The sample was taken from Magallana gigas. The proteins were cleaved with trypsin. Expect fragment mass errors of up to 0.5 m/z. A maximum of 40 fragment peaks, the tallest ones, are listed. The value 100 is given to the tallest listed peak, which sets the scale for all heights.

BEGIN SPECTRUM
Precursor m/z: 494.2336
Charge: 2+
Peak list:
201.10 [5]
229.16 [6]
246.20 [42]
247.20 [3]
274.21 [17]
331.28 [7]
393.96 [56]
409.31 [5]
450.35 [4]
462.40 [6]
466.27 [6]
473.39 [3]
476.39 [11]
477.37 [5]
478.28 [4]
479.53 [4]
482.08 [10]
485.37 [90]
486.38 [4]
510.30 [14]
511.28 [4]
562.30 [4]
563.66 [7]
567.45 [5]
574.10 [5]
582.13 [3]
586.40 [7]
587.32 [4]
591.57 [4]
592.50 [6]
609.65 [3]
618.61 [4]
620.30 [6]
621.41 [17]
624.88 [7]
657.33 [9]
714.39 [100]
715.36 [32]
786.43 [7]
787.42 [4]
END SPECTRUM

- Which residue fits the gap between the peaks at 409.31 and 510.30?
  The separation is 100.99, consistent with threonine (T) at residue mass 101.05.

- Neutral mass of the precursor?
  986.453 Da, calculated as (m/z − 1.00728) × 2.

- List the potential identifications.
  C[Carbamidomethyl]LGFTFDK
Conf.: confident

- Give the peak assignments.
  246.20: a2
274.21: b2
331.28: b3
409.31: y3
478.28: b4
485.37: precursor-H2O++
510.30: y4
511.28: y4 isotope
657.33: y5
714.39: y6
715.36: y6 isotope

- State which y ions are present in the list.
  y3, y4, y5 and y6.